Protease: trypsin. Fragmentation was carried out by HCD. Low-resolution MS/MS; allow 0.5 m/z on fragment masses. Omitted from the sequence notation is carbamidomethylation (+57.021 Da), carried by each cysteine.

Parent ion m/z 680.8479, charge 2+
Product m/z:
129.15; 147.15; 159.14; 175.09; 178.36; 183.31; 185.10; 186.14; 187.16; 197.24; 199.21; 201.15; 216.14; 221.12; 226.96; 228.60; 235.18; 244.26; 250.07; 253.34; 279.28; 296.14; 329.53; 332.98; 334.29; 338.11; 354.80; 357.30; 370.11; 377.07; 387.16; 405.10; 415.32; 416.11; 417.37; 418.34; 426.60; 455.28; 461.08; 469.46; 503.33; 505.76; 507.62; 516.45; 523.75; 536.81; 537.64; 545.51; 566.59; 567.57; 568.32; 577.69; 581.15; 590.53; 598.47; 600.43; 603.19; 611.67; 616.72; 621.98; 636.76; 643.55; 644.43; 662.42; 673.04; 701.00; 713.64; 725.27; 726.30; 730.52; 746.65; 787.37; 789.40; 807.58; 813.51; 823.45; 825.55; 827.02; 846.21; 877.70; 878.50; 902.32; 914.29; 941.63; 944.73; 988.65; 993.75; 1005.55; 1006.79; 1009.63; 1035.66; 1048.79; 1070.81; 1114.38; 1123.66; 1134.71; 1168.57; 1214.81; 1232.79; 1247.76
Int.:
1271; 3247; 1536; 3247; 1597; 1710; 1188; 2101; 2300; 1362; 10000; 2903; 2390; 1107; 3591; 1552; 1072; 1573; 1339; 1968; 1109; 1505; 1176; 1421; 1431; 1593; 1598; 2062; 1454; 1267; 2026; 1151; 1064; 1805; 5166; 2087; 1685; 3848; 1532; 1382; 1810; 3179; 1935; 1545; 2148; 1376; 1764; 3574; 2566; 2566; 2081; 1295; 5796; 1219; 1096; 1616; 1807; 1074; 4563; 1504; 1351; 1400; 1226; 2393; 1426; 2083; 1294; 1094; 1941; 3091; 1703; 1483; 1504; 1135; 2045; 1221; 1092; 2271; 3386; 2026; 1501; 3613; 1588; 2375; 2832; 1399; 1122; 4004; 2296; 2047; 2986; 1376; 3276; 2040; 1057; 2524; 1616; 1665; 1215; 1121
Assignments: 199.21: a2, 417.37: y3, 616.72: y5, 1005.55: y8, 545.51: y4, 175.09: y1, 730.52: y6, 944.73: b8, 1134.71: y9, 877.70: y7, 1247.76: y10
Top hit: LLEQM[+15.9949]NAQEIR - 99%
Mods: oxidation on M5
Calculated mass: 1359.6816 Da
Precursor mass error: -0.3 ppm
Intensity explained: 21%
Cleavages seen: 9 of 10
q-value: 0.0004
Organism: Deinococcus radiodurans
Observed mass: 1359.681 Da